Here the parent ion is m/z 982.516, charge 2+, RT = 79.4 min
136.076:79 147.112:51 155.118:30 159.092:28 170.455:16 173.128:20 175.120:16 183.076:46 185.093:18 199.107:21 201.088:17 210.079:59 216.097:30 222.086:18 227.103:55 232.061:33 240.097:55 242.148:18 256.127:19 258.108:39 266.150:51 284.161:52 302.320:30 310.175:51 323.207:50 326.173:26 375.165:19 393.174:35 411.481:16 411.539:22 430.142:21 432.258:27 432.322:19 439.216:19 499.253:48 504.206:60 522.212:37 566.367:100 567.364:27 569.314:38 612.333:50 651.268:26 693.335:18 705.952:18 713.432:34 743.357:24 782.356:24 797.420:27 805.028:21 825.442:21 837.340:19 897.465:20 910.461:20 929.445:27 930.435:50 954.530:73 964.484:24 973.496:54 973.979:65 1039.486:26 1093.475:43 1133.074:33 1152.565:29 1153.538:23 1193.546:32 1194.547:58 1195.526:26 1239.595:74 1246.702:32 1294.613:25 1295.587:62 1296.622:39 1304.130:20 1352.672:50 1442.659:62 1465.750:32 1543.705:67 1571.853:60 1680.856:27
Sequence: (+42.01)-LQSQLLSIEKEVDEYK
Conf.: strong
Runners-up: none in contention
Modified residues: acetylation on the N-terminus | Calculated monoisotopic mass: 1963.0150 Da | Share of listed intensity explained: 27% | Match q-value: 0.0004 | From protein: Dynamin-1 (Dnm1, P39053) | Observed mass: 1963.017 Da | Residues the ladder does not order: L1-Q2, E11-D13
Fragment ions: Y immonium at 136.08, y1 at 147.11, b2-H2O at 266.15, b2 at 284.16, y2 at 310.18, y3 at 439.22, b4 at 499.25, b5 at 612.33, y6 at 782.36, y13++ at 797.42, y7 at 910.46, precursor-H2O++ at 973.50, y8 at 1039.49, y9 at 1152.57, y10 at 1239.60, y11 at 1352.67, y12 at 1465.75, y14 at 1680.86

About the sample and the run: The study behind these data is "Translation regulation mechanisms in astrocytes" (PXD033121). Origin (species): Mus musculus. The enzyme used for digestion was trypsin. Acquired on Q Exactive HF with HCD.